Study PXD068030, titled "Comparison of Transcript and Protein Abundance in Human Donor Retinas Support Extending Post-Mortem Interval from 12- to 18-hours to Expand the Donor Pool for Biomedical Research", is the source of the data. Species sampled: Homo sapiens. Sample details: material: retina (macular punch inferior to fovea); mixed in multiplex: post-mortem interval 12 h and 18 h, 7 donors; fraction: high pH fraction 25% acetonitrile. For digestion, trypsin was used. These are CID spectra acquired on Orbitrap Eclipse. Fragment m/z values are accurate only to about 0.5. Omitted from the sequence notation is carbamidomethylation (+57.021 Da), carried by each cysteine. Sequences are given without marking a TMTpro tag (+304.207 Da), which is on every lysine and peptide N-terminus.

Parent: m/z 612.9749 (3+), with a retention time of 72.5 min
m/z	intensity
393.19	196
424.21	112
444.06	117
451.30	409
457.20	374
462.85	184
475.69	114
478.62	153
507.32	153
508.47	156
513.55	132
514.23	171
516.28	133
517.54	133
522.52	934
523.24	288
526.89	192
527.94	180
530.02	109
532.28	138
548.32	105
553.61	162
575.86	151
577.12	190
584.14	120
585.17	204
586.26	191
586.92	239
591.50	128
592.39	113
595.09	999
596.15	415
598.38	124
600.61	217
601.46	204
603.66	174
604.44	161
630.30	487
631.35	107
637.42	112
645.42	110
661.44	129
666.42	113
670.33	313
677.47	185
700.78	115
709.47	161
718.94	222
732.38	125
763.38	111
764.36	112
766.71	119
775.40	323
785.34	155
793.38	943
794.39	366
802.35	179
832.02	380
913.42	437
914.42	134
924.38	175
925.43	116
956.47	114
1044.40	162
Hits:
- TTYDQMYNDLLR (confident, 99%)
Molecular formula: C74[13C]7H126N18[15N]2O26S
Theoretical neutral mass: 1835.9048 Da
Precursor error: -1.1 ppm
Share of listed intensity explained: 42%
Cleavages seen: 10 of 11
From protein: RNA polymerase II subunit A C-terminal domain phosphatase SSU72 (SSU72, Q9NP77)
Residues: 59-70
Organism: Homo sapiens
Observed mass: 1835.903 Da
Order not shown by the fragments: T1-T2
Fragment assignments:
393.19	196	unknown
424.21	112	unknown
444.06	117	unknown
451.30	409	unknown
457.20	374	unknown
462.85	184	y7(2+)
475.69	114	unknown
478.62	153	unknown
507.32	153	b2
508.47	156	unknown
513.55	132	unknown
514.23	171	unknown
516.28	133	y4
517.54	133	unknown
522.52	934	b6(2+)
523.24	288	unknown
526.89	192	y8(2+)
527.94	180	unknown
530.02	109	unknown
532.28	138	unknown
548.32	105	unknown
553.61	162	unknown
575.86	151	unknown
577.12	190	unknown
584.14	120	unknown
585.17	204	unknown
586.26	191	unknown
586.92	239	unknown
591.50	128	unknown
592.39	113	unknown
595.09	999	unknown
596.15	415	unknown
598.38	124	unknown
600.61	217	unknown
601.46	204	unknown
603.66	174	unknown
604.44	161	unknown
630.30	487	y5
631.35	107	y5 13C
637.42	112	unknown
645.42	110	unknown
661.44	129	b8(2+)
666.42	113	unknown
670.33	313	b3
677.47	185	unknown
700.78	115	unknown
709.47	161	unknown
718.94	222	b9(2+)
732.38	125	unknown
763.38	111	unknown
764.36	112	unknown
766.71	119	unknown
775.40	323	b10(2+)
785.34	155	b4
793.38	943	y6
794.39	366	y6 13C
802.35	179	unknown
832.02	380	b11(2+)
913.42	437	b5
914.42	134	b5 13C
924.38	175	y7
925.43	116	y7 13C
956.47	114	unknown
1044.40	162	b6